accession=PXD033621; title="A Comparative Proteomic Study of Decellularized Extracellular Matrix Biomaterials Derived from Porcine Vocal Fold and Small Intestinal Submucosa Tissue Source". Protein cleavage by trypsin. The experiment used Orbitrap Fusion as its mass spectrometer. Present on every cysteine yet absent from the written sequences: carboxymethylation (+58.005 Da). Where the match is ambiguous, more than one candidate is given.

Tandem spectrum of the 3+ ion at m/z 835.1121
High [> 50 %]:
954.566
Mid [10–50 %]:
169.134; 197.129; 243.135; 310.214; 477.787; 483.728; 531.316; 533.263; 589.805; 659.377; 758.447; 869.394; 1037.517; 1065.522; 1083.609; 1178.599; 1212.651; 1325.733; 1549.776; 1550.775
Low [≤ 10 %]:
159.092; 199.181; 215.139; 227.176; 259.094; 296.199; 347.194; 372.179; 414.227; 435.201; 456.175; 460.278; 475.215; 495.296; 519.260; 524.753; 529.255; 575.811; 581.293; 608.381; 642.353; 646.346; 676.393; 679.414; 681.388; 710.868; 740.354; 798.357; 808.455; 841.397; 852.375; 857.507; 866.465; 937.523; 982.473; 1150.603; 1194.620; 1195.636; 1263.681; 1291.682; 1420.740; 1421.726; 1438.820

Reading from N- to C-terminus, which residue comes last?
Lysine [K].

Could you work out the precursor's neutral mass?
In daltons, 2502.314, from (m/z − 1.00728) × 3.

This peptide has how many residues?
The peptide has 22 residues.

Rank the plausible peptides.
AWRDPNEPVLLEEPVVQALAEK, probability 99%

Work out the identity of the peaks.
159.092 immonium W, 169.134 int PV-28, 197.129 int PV, 199.181 int LL-28, 215.139 int LE-28, 227.176 int LL, 243.135 int LE, 259.094 int EE, 296.199 int PVV, 310.214 int PVL, 347.194 y3, 372.179 int LEE, 414.227 b3, 435.201 b7^2, 456.175 int DPNE, 460.278 y4, 475.215 b8-17^2, 477.787 y9^2, 483.728 b8^2, 495.296 int PVVQA, 524.753 b9-17^2, 529.255 b4, 531.316 y5, 533.263 b9^2, 581.293 b10-17^2, 589.805 b10^2, 608.381 int PVVQAL, 642.353 y6-17, 646.346 b11^2, 659.377 y6, 681.388 int PVLLEE, 710.868 b12^2, 740.354 b6, 758.447 y7, 841.397 a7, 852.375 b7-17, 857.507 y8, 869.394 b7, 954.566 y9, 1037.517 a9, 1065.522 b9, 1083.609 y10, 1150.603 a10, 1178.599 b10, 1195.636 y11-17, 1212.651 y11, 1291.682 b11, 1325.733 y12, 1420.740 b12, 1438.820 y13, 1549.776 b13, 1550.775 b13 13C

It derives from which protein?
Aldo-keto reductase family 1 member A1 (AKR1A1, P50578), residues 219 to 240.

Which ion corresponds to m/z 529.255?
Ion b4 is the peak at m/z 529.255: the first 4 residues (AWRD), charge 1+.

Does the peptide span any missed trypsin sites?
1 skipped, after R3.

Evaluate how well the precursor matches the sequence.
By calculation the m/z is 835.1112, which means an error of +1.1 ppm.